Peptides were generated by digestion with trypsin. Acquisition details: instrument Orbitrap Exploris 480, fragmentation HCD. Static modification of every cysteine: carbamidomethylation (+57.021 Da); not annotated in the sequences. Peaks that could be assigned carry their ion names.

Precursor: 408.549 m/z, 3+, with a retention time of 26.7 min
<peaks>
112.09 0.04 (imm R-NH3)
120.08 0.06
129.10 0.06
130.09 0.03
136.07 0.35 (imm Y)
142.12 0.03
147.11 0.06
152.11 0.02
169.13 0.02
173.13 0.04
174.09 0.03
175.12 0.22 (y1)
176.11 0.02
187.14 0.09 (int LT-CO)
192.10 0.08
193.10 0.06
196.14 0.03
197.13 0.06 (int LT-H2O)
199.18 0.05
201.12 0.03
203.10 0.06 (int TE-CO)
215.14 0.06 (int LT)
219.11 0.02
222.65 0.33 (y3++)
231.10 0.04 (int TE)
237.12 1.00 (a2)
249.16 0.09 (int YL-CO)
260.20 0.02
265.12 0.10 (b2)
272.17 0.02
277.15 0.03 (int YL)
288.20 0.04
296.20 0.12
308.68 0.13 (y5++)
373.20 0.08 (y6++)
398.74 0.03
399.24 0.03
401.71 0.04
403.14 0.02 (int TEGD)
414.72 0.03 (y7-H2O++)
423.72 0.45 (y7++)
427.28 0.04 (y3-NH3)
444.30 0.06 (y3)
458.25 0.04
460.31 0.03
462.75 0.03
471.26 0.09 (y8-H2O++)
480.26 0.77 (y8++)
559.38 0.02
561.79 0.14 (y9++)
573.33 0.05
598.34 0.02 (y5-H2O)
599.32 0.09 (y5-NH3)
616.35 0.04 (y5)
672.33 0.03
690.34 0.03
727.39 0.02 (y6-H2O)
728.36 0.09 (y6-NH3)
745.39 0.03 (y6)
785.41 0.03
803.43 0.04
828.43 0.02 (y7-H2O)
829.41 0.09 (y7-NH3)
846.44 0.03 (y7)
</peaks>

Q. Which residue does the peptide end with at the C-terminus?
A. It is arginine (R).

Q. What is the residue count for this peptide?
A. Peptide length = 10 residues.

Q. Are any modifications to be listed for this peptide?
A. None.

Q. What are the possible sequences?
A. {"TYLTEGDLRR": "high"}

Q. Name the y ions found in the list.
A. y1, y3, y5, y6, y7, y8 and y9.